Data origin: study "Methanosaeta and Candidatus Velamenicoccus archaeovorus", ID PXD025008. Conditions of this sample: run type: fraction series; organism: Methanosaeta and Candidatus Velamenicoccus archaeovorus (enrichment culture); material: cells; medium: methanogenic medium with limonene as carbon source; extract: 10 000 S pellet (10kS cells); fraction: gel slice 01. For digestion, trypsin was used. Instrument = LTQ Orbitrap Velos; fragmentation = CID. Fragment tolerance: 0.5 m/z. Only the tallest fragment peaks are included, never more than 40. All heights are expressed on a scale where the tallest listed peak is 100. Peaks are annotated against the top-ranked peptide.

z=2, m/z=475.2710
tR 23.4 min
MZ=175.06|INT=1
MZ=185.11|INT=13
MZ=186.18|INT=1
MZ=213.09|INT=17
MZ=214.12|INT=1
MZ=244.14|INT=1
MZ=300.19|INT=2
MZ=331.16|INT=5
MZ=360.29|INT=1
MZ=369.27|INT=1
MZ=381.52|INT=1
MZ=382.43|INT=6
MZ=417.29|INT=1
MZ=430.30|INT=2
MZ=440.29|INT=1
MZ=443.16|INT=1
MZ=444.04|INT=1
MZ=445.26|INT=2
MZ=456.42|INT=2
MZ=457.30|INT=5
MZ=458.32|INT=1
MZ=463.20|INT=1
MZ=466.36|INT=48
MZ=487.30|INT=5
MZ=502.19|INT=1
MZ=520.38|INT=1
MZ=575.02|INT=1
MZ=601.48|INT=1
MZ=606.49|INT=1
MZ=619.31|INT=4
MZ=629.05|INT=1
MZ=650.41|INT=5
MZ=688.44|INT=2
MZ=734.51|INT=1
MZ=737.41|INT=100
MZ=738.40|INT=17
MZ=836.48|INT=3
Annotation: 331.16 y3 +SPK, 487.30 y5 +GV, 650.41 y6 +Y, 737.41 y7 +S, 836.48 y8 +V, 213.09 b2 +IV, 300.19 b3 +S, 619.31 b6 +YGV, 445.26 b4-H2O, 185.11 a2, 466.36 prec-H2O 2+, 738.40 y7 isotope
Matches: {"IVSYGVSPK": "99%"}
Chemical formula: C44H72N10O13
Monoisotopic mass: 948.5280 Da
Error: -0.6 ppm
Share of listed intensity explained: 85%
Bond coverage: 5 of 8
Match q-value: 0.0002